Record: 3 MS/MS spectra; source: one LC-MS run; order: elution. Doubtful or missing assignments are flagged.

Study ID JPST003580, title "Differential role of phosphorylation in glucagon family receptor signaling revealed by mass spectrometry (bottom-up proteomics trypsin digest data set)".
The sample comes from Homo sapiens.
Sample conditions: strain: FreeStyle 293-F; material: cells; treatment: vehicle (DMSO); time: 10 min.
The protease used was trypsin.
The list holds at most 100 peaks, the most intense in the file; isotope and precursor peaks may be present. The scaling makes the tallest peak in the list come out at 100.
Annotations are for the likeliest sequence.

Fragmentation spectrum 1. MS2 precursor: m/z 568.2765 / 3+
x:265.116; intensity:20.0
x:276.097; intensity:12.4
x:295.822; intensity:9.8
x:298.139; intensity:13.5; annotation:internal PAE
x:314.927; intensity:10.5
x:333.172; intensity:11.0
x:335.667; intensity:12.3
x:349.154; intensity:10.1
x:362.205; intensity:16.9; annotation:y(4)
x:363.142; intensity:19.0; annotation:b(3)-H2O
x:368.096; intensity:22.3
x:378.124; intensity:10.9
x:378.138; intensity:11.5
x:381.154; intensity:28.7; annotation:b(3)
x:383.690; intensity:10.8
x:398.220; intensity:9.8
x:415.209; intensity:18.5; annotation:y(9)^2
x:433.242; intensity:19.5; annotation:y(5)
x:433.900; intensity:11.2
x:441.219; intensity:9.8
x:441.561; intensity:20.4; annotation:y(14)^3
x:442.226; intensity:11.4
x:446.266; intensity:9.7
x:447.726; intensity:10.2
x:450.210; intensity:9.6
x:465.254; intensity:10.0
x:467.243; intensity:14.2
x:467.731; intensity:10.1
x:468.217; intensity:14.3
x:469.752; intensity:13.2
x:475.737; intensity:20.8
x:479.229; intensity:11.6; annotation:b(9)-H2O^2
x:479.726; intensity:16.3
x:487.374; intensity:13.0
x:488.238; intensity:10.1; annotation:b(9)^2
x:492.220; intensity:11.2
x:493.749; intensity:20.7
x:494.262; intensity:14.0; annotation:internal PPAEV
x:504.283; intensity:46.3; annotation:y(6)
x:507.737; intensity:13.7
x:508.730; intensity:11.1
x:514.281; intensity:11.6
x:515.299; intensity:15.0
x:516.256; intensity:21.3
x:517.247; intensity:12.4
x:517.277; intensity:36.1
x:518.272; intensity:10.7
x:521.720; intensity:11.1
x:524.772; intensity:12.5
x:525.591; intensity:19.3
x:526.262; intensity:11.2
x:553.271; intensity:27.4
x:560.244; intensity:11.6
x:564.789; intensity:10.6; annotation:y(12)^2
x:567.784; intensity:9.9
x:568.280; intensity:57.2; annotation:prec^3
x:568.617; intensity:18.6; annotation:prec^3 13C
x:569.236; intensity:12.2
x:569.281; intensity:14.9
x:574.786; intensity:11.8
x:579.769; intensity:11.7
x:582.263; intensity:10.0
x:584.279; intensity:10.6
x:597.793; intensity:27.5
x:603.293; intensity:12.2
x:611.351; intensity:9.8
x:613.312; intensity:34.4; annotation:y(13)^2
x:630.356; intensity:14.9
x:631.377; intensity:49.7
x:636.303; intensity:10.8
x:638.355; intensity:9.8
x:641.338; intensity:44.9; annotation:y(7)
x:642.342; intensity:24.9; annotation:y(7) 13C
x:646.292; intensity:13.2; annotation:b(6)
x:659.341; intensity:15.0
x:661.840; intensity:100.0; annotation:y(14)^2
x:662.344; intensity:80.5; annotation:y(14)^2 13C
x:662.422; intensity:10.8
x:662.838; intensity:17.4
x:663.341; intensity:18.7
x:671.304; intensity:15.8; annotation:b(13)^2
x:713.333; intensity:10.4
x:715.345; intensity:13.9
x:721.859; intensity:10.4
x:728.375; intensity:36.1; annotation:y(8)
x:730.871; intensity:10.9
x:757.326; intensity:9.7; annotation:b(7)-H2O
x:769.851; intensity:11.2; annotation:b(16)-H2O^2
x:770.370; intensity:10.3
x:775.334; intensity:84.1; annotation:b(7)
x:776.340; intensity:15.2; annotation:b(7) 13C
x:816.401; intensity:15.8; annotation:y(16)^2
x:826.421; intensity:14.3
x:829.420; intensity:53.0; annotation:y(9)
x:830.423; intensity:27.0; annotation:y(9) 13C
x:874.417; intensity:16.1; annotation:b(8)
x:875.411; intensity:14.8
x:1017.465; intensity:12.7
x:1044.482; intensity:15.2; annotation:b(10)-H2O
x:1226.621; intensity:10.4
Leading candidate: ADH[Carbamidomethyl]PPAEVTSHAASGAK
Certainty: toss-up, 50%
Other contenders: AD[Carbamidomethyl]HPPAEVTSHAASGAK (long shot, 10%); [Carbamidomethyl]-ADHPPAEVTSHAASGAK (long shot, 10%); anything else (long shot, 30%)
Positional isomers that this scan does not fully resolve.

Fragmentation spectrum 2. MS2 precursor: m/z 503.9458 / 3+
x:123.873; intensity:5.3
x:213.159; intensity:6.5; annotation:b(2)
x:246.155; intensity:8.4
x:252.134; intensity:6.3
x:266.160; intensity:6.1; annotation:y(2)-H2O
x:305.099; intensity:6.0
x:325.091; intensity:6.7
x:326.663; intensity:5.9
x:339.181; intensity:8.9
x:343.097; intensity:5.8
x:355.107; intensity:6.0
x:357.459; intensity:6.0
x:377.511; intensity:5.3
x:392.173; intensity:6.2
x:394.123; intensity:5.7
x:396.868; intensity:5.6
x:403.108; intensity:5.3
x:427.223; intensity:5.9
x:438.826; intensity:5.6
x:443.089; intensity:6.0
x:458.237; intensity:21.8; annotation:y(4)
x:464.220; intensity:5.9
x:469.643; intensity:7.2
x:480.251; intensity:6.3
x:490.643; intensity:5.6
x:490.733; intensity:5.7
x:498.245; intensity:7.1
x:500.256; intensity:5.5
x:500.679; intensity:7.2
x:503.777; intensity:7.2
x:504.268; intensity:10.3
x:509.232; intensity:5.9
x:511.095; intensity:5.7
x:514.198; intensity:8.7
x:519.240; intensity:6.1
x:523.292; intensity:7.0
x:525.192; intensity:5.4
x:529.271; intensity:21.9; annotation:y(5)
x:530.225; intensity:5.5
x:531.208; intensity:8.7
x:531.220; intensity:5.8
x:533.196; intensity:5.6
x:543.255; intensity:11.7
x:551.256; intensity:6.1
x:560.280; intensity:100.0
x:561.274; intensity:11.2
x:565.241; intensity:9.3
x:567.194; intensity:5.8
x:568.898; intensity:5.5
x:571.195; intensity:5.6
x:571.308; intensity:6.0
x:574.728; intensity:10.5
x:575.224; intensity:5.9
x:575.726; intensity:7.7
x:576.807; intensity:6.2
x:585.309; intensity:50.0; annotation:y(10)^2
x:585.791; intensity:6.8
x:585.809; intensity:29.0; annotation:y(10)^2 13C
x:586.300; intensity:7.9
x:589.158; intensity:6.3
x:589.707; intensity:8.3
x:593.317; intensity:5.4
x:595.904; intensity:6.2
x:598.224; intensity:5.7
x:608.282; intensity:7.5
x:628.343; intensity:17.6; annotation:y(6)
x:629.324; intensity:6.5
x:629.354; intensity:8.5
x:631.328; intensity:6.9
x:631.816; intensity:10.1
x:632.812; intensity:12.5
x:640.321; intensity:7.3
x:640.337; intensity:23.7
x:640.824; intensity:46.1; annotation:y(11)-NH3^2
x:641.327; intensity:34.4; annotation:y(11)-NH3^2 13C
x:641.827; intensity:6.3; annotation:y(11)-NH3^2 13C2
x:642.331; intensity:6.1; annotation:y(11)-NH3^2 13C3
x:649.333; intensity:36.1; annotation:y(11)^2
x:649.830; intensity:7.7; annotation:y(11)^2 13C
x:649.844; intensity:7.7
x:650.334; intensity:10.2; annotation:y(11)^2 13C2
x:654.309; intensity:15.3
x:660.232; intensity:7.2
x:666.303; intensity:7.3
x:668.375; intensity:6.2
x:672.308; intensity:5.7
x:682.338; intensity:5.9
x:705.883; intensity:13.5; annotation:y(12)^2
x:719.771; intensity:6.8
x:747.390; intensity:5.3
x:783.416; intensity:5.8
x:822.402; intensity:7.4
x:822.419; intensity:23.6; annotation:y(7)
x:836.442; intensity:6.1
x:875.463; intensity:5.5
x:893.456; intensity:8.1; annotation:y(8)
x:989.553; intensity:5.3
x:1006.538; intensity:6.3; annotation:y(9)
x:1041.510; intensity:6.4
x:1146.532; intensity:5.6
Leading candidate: VIQYLAH[Carbamidomethyl]VASSHK
Certainty: likely, 75%
Other contenders: anything else (long shot, 25%)

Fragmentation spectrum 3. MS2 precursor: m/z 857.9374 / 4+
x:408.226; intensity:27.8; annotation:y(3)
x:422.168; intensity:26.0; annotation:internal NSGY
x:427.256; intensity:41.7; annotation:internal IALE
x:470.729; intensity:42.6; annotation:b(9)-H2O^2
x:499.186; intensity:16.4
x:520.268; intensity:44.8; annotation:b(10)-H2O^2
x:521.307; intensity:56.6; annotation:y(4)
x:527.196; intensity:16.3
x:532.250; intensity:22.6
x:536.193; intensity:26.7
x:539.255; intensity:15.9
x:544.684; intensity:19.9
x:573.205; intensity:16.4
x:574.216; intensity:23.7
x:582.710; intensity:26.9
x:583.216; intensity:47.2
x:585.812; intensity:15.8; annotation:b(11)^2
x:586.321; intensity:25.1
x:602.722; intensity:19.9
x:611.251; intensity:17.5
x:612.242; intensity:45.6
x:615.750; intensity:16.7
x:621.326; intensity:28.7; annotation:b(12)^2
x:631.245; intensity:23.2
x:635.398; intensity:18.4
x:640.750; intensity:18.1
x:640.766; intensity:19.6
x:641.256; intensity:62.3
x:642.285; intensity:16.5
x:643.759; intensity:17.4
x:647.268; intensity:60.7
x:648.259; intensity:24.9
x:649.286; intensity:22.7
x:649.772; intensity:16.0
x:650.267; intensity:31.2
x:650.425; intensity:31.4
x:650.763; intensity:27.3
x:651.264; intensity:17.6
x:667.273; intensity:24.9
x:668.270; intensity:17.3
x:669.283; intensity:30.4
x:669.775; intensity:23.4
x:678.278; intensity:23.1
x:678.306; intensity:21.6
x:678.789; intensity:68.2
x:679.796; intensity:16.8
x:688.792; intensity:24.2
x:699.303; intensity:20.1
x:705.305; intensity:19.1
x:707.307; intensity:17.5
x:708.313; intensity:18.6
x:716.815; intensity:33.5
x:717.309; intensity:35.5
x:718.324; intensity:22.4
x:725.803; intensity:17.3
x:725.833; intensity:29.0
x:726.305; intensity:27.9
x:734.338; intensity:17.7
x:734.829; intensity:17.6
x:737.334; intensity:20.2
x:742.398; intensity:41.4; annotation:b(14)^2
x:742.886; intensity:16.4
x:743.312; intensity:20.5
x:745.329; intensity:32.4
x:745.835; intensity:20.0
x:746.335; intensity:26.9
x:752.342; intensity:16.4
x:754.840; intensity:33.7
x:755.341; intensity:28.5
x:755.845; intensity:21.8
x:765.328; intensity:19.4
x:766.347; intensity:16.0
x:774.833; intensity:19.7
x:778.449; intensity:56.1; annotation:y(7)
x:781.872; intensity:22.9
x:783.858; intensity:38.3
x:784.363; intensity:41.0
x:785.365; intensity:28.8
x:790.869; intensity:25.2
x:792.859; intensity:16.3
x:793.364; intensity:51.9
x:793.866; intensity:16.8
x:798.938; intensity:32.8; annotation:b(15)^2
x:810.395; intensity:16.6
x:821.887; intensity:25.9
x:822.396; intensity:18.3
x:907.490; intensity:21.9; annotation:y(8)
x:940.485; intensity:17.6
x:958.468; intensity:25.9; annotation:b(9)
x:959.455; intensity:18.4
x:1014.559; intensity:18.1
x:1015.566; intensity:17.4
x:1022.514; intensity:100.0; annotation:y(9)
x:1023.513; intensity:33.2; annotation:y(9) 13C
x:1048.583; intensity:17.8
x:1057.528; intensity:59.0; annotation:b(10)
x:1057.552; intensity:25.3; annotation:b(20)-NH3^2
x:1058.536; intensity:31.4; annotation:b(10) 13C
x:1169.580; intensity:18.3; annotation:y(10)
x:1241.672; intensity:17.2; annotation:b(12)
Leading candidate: [Carbamidomethyl]-KPPTFGDASVIALELLNSGYEFDEGSIIFNK
Certainty: long shot, 30%
Other contenders: anything else (likely, 70%)